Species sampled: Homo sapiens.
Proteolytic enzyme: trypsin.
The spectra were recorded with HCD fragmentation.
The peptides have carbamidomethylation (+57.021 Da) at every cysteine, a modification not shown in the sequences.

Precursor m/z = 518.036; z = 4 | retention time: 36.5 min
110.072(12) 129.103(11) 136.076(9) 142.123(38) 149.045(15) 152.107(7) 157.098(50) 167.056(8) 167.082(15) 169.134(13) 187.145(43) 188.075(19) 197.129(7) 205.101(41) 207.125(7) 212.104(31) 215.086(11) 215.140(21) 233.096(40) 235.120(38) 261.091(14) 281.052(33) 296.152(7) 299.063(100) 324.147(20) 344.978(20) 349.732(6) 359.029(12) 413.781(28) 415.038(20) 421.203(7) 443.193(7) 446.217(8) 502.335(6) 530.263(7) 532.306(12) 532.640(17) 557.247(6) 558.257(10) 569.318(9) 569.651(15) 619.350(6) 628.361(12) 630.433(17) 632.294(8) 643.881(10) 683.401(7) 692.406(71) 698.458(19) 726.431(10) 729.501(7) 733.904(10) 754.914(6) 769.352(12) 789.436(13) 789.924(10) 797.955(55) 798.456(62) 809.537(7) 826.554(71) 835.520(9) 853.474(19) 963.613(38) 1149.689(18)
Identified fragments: 110.072 H immonium, 129.103 y1-H2O, 187.145 a2, 197.129 b2-H2O, 215.140 b2, 413.781 y7^2, 446.217 PNPH internal, 532.306 y13^3, 532.640 y13^3+i, 558.257 PHWH internal, 630.433 y5, 632.294 PNPHW internal, 643.881 y10^2, 683.401 y11-H2O^2, 692.406 y11^2, 729.501 y6, 769.352 PNPHWH internal, 789.436 y13-NH3^2, 797.955 y13^2, 798.456 y13^2+i, 826.554 y7, 853.474 y14-H2O^2, 963.613 y8, 1149.689 y9
Sequence: ITMEPNPHWHPVLRTLK
Match probability: 99%
Close rivals: none in contention
Mods: none
Bonds covered: 9 of 16
Protein: Alpha-ketoglutarate-dependent dioxygenase alkB homolog 3 (ALKBH3, Q96Q83)
Location: 146-162
Organism: Homo sapiens
Observed mass: 2068.115 Da